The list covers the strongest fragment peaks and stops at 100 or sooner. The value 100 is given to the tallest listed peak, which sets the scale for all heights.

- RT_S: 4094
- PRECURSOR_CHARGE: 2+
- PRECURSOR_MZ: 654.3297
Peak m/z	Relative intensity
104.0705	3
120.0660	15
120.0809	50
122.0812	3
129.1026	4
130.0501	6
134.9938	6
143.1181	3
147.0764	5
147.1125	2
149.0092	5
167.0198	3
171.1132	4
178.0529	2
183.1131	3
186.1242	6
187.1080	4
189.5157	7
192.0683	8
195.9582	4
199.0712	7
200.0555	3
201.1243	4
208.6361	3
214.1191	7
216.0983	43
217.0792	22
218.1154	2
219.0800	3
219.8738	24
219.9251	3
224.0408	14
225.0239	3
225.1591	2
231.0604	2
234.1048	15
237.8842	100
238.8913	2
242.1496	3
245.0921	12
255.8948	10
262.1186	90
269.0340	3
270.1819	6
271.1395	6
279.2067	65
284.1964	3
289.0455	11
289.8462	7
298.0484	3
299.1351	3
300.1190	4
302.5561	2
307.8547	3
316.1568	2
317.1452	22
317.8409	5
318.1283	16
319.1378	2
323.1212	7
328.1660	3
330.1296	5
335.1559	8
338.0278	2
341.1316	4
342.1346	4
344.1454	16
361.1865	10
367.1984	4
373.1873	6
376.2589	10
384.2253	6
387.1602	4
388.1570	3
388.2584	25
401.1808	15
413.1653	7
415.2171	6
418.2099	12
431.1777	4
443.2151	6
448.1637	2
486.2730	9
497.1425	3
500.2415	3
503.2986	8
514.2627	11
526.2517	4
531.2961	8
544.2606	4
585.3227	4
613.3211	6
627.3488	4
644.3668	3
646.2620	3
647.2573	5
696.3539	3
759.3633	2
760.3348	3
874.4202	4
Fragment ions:
mz,ion
120.0660,y1 +T
234.1048,y2 +N
335.1559,y3 +T
262.1186,b2 +FN
361.1865,b3 +V
418.2099,b4 +G
531.2961,b5 +I
644.3668,b6 +I
874.4202,b8 +DD
216.0983,y2-H2O
217.0792,y2-NH3
317.1452,y3-H2O
318.1283,y3-NH3
646.2620,y6-H2O
647.2573,y6-NH3
759.3633,y7-H2O
760.3348,y7-NH3
245.0921,b2-NH3
401.1808,b4-NH3
514.2627,b5-NH3
627.3488,b6-NH3
503.2986,a5
270.1819,internal VGI
271.1395,internal NVG
284.1964,internal GII
330.1296,internal DDV
344.1454,internal IDD
384.2253,internal NVGI
431.1777,internal DDVT
443.2151,internal IDDV
120.0809,immonium F
Proposed sequence: FNVGIIDDVTNT, probability 99%
Chemical formula: C57H90N14O21; Mass error: +3.3 ppm; Intensity explained: 46%; Cleavages seen: 9 of 11; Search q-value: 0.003; Source protein: Pyruvate:ferredoxin oxidoreductase (DFE_3289, A0A2Z6B3I9); Protein positions: 390-401; Taxon: Desulfovibrio ferrophilus; Measured neutral mass: 1306.645 Da; Cleavage: one end was not made by the enzyme; Order taken from the database: F1-N2

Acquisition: In terms of species, the sample is from Desulfovibrio ferrophilus. The study looks for proteins that may take part in cathodic electron uptake by the iron-corroding sulfate reducer Desulfovibrio ferrophilus IS5. Whole-cell proteomes were profiled. Recorded for this sample: strain: IS5; material: whole cells. Enzyme used for proteolysis: trypsin. The mass spectrometer used for acquisition was Q Exactive HF.